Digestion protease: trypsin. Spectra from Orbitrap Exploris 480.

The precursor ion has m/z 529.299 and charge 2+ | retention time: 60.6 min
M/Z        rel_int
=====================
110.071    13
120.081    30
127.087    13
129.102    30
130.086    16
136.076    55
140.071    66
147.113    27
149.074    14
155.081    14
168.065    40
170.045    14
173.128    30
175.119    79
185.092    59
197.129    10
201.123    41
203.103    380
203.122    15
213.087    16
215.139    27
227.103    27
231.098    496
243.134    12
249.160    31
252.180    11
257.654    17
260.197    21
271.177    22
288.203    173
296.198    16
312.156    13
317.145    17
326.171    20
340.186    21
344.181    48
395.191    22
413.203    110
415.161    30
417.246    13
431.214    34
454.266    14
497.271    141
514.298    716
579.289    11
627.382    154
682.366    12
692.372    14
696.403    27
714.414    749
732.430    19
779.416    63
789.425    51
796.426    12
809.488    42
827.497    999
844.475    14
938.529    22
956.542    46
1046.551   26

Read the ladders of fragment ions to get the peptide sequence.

The neutral mass of the precursor (m/z 529.299, 2+) is 1056.583 Da.

y ladder, read from the C-terminal end, beginning with water plus a proton (19.018):
y1 175.119: +156.101 = R
y2 288.203: +113.084 = L/I
y3 417.246: +129.043 = E
y4 514.298: +97.052 = P
y5 627.382: +113.084 = L/I
y6 714.414: +87.032 = S
y7 827.497: +113.083 = L/I
y8 956.542: +129.045 = E
Final y -> MH+: 101.05 = T

For the b series, read from the N-terminus and start from a proton (1.007):
b2 231.098: +230.091 = a gap that may be E + T, or M + V (this step gives no order)
b3 344.181: +113.083 = L/I
b4 431.214: +87.033 = S

Peptide: TELSIPELR | calculated mass: 1056.582 Da. Telling L from I takes more than these masses.

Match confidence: 99%
Ion assignments: 827.497 [y7] | 714.414 [y6] | 514.298 [y4] | 231.098 [b2] | 203.103 [a2] | 288.203 [y2] | 627.382 [y5] | 497.271 [y4-NH3] | 413.203 [b4-H2O] | 175.119 [y1] | 344.181 [b3] | 956.542 [y8] | 809.488 [y7-H2O] | 201.123 [LS internal] | 431.214 [b4] | 173.128 [LS-CO internal] | 227.103 [PE internal] | 215.139 [EL-CO internal] | 696.403 [y6-H2O] | 938.529 [y8-H2O] | 271.177 [y2-NH3] | 340.186 [IPE internal] | 326.171 [b3-H2O] | 257.654 [y4++] | 213.087 [b2-H2O] | 417.246 [y3] | 243.134 [EL internal]